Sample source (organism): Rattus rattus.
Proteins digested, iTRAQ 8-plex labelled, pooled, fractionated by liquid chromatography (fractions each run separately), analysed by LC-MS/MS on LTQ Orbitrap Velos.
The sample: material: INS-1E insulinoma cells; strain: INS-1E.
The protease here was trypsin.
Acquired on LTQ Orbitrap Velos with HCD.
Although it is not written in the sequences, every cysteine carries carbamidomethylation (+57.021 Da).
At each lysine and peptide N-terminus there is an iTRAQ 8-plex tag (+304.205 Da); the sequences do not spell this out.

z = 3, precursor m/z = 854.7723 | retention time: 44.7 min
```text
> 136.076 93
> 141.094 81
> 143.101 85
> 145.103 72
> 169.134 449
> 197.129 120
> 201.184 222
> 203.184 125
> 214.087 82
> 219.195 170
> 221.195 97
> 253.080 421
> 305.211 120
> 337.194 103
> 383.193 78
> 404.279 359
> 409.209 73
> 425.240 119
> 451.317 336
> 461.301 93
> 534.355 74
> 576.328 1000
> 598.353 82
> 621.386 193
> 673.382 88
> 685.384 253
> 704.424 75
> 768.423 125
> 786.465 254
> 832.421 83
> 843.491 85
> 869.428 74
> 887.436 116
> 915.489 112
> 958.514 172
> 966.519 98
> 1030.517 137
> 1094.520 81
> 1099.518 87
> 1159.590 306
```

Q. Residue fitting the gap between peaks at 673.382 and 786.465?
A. Delta = 113.083; match: leucine or isoleucine (L/I) (residue mass 113.084).

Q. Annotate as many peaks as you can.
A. y1 = 451.317; y2 = 598.353; y3 = 685.384; y4 = 832.421; y6 = 1094.520; b1 = 404.279; b2 = 461.301; b3 = 576.328; b4 = 673.382; b5 = 786.465; b6 = 843.491; b7 = 958.514; b10 = 1159.590; y2-CH4SO = 534.355; y3-CH4SO = 621.386; y4-CH4SO = 768.423; y5-CH4SO = 915.489; y6-CH4SO = 1030.517; internal PV-CO = 169.134; internal PV = 197.129; internal GDPL = 383.193; internal PVLD = 425.240; intact tag = 305.211

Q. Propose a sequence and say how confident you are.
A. {"VGDPLGDSGGPVLDFM(ox)SM(ox)K": "99%"}